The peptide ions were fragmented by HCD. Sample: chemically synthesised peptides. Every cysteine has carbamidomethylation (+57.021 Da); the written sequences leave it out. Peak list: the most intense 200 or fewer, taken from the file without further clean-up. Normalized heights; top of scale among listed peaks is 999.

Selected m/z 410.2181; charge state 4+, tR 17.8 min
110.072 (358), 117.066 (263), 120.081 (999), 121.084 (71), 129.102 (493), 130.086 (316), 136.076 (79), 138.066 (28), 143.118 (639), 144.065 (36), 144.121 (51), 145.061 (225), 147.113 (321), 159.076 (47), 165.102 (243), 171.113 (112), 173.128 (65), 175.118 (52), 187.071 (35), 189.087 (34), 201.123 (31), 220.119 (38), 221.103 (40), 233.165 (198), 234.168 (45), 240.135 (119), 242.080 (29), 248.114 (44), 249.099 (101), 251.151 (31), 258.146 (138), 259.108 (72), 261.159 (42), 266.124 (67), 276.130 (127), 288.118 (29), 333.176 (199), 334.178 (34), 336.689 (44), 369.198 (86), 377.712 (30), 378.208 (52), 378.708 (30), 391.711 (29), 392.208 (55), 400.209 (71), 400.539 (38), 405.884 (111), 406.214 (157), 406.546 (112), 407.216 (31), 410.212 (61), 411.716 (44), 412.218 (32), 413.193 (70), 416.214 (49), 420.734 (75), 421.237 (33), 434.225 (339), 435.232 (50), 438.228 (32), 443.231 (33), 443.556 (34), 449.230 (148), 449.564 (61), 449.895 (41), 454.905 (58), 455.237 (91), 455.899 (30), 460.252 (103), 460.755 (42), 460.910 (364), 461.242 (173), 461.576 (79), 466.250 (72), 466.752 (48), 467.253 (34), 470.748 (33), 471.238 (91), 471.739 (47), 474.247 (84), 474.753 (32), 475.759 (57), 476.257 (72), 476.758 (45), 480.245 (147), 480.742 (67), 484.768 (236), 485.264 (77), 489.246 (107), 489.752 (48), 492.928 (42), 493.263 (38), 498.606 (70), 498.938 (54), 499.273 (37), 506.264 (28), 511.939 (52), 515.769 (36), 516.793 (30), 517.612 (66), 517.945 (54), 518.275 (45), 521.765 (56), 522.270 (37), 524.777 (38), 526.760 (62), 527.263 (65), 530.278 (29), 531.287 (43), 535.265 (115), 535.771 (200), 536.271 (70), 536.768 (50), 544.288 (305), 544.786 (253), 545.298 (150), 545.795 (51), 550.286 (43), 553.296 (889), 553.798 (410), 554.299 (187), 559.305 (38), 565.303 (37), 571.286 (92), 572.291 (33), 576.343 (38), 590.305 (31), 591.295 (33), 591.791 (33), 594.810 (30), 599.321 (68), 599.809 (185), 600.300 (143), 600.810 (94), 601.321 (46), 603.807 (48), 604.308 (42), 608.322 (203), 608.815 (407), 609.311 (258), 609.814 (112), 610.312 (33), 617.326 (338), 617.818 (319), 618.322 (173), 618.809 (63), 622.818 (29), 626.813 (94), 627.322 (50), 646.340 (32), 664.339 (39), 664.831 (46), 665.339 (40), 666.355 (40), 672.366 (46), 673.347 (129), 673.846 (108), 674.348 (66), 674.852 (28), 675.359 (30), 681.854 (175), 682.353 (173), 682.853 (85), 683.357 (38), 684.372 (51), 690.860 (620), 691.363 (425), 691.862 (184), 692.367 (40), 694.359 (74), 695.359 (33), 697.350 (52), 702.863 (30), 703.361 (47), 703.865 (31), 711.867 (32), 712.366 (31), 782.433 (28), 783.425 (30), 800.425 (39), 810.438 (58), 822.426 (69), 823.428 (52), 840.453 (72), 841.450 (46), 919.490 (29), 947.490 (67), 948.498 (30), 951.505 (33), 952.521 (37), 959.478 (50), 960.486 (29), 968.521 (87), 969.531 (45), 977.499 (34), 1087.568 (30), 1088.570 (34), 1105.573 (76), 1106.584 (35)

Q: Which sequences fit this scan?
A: SGLFQHQRLHTGEK, 0.99

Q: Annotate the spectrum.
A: 110.072 H immonium | 117.066 a2 | 120.081 F immonium | 121.084 F immonium isotope | 129.102 y1-H2O | 130.086 y1-NH3 | 143.118 internal-GL-CO | 144.121 internal-GL-CO isotope | 145.061 b2 | 147.113 y1 | 159.076 internal-TG | 171.113 internal-GL | 187.071 internal-GE | 233.165 internal-LF-CO | 234.168 internal-LF-CO isotope | 240.135 b3-H2O | 251.151 internal-LH | 258.146 b3 | 261.159 internal-LF | 266.124 internal-QH | 288.118 internal-TGE | 333.176 y3 | 334.178 y3 isotope | 369.198 y9 3+ | 413.193 internal-FQH | 416.214 y4-H2O | 420.734 y7 2+ | 421.237 y7 2+ isotope | 434.225 y4 | 435.232 y4 isotope | 454.905 b12 3+ | 455.237 b12 3+ isotope | 460.910 y11 3+ | 461.242 y11 3+ isotope | 461.576 y11 3+ 2nd isotope | 475.759 y8-H2O 2+ | 476.257 y8-NH3 2+ | 476.758 y8-NH3 2+ isotope | 484.768 y8 2+ | 498.606 y12 3+ | 498.938 y12 3+ isotope | 499.273 y12 3+ 2nd isotope | 517.612 y13 3+ | 517.945 y13 3+ isotope | 518.275 y13 3+ 2nd isotope | 544.288 y9-H2O 2+ | 544.786 y9-H2O 2+ isotope | 550.286 internal-QHQR | 553.296 y9 2+ | 553.798 y9 2+ isotope | 554.299 y9 2+ 2nd isotope | 571.286 y5 | 572.291 y5 isotope | 608.322 y10-H2O 2+ | 608.815 y10-NH3 2+ | 609.311 y10-NH3 2+ isotope | 609.814 y10-NH3 2+ 2nd isotope | 610.312 y10-NH3 2+ 3rd isotope | 617.326 y10 2+ | 666.355 y6-H2O | 673.347 b12-NH3 2+ | 673.846 b12-NH3 2+ isotope | 674.348 b12-NH3 2+ 2nd isotope | 674.852 b12-NH3 2+ 3rd isotope | 681.854 b12 2+ | 682.353 b12 2+ isotope | 682.853 b12 2+ 2nd isotope | 683.357 b12 2+ 3rd isotope | 684.372 y6 | 690.860 y11 2+ | 691.363 y11 2+ isotope | 691.862 y11 2+ 2nd isotope | 692.367 y11 2+ 3rd isotope | 951.505 y8-NH3 | 968.521 y8 | 969.531 y8 isotope | 1087.568 y9-H2O | 1088.570 y9-NH3 | 1105.573 y9 | 1106.584 y9 isotope

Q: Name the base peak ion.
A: You are looking at F immonium at m/z 120.081, which corresponds to the immonium ion of phenylalanine.

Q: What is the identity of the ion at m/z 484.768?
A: Peak at m/z 484.768, assigned y8 2+: the last 8 residues (QRLHTGEK), charge 2+.

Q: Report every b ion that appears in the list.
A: b2, b3 and b12.

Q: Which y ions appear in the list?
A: y1, y3, y4, y5, y6, y7, y8, y9, y10, y11, y12 and y13.